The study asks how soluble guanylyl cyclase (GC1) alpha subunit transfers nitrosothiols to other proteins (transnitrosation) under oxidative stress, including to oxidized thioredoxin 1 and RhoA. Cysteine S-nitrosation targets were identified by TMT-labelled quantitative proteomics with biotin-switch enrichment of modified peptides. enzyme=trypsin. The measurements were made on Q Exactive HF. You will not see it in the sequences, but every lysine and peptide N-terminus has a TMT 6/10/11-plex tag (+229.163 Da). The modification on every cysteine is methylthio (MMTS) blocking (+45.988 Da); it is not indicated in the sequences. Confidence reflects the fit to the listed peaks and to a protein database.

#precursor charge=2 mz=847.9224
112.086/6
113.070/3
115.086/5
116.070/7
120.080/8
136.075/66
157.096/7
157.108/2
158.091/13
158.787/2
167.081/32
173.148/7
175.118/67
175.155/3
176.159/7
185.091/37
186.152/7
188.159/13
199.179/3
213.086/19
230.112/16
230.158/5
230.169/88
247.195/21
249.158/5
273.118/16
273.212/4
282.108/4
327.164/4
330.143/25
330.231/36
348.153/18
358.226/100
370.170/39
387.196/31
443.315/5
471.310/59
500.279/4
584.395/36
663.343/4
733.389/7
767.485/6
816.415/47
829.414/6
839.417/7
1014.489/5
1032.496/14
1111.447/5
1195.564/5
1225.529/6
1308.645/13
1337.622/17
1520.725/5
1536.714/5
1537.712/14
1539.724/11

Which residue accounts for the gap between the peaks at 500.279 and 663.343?
The difference is 163.064, which corresponds to tyrosine (Y), residue mass 163.063.

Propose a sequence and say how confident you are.
QLICDPSYIPDR - very strong, 99%

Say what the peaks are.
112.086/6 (imm(R-NH3))
113.070/3 (none)
115.086/5 (none)
116.070/7 (none)
120.080/8 (none)
136.075/66 (imm(Y))
157.096/7 (int(PS-CO))
157.108/2 (y1-H2O)
158.091/13 (y1-NH3)
158.787/2 (none)
167.081/32 (int(PS-H2O))
173.148/7 (none)
175.118/67 (y1)
175.155/3 (none)
176.159/7 (none)
185.091/37 (int(PS))
186.152/7 (none)
188.159/13 (none)
199.179/3 (none)
213.086/19 (int(DP))
230.112/16 (none)
230.158/5 (none)
230.169/88 (intact tag)
247.195/21 (none)
249.158/5 (none)
273.118/16 (y2-NH3)
273.212/4 (none)
282.108/4 (none)
327.164/4 (none)
330.143/25 (int(PSY-H2O))
330.231/36 (a1)
348.153/18 (int(PSY))
358.226/100 (b1)
370.170/39 (y3-NH3)
387.196/31 (y3)
443.315/5 (a2)
471.310/59 (b2)
500.279/4 (y4)
584.395/36 (b3)
663.343/4 (y5)
733.389/7 (b4)
767.485/6 (none)
816.415/47 (none)
829.414/6 (y7-H2O)
839.417/7 (none)
1014.489/5 (b7-H2O)
1032.496/14 (b7)
1111.447/5 (y9)
1195.564/5 (b8)
1225.529/6 (none)
1308.645/13 (b9)
1337.622/17 (y11)
1520.725/5 (b11)
1536.714/5 (none)
1537.712/14 (none)
1539.724/11 (none)

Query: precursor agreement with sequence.
theoretical_mz=847.9258; error=-4.0 ppm.

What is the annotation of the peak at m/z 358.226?
m/z 358.226 is assigned as b1, that is, the first residue (Q), charge 1+.

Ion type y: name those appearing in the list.
y1, y3, y4, y5, y9 and y11.